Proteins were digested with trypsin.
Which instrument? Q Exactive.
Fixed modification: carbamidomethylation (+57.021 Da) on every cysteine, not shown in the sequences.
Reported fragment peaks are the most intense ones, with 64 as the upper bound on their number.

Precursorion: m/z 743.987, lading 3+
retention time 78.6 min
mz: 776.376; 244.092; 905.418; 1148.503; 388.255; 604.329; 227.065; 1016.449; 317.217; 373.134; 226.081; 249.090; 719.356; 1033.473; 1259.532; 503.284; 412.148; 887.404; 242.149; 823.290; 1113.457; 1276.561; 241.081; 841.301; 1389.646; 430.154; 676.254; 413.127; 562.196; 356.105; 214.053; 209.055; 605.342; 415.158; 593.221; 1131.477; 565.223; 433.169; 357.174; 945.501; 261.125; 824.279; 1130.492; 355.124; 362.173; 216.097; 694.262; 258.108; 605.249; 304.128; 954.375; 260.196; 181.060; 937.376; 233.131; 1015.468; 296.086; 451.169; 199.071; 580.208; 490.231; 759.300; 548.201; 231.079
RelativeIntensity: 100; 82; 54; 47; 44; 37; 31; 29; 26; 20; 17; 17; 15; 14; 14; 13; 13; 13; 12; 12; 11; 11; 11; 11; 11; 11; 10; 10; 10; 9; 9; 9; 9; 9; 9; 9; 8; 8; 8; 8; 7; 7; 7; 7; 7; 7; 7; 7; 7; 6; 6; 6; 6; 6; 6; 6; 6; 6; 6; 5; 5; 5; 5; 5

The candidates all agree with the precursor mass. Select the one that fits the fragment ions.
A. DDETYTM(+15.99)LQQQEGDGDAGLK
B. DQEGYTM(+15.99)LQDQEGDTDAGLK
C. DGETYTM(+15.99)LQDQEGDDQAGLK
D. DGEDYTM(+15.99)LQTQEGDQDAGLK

Which one? B, DQEGYTM(+15.99)LQDQEGDTDAGLK. b and y ions matched: 5 for A, 18 for B, 3 for C and 4 for D.

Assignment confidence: secure
Ion assignments: a2 at 216.097, b2-H2O at 226.081, b2-NH3 at 227.065, int TM(+15.99)-H2O at 231.079, int M(+15.99)L-CO at 233.131, int LQ at 242.149, b2 at 244.092, int TM(+15.99) at 249.090, int QE at 258.108, y2 at 260.196, int M(+15.99)L at 261.125, y3 at 317.217, b3-H2O at 355.124, b3-NH3 at 356.105, int LQD at 357.174, int TM(+15.99)L at 362.173, b3 at 373.134, y4 at 388.255, b4-H2O at 412.148, b4-NH3 at 413.127, b4 at 430.154, int TM(+15.99)LQ at 490.231, y5 at 503.284, a5 at 565.223, b5 at 593.221, y6 at 604.329, b6-H2O at 676.254, b6 at 694.262, y7 at 719.356, y8 at 776.376, b7-H2O at 823.290, b7-NH3 at 824.279, b7 at 841.301, y9-H2O at 887.404, y9 at 905.418, y10-H2O at 1015.468, y10-NH3 at 1016.449, y10 at 1033.473, y11-H2O at 1130.492, y11-NH3 at 1131.477, y11 at 1148.503, y12-NH3 at 1259.532, y12 at 1276.561, y13 at 1389.646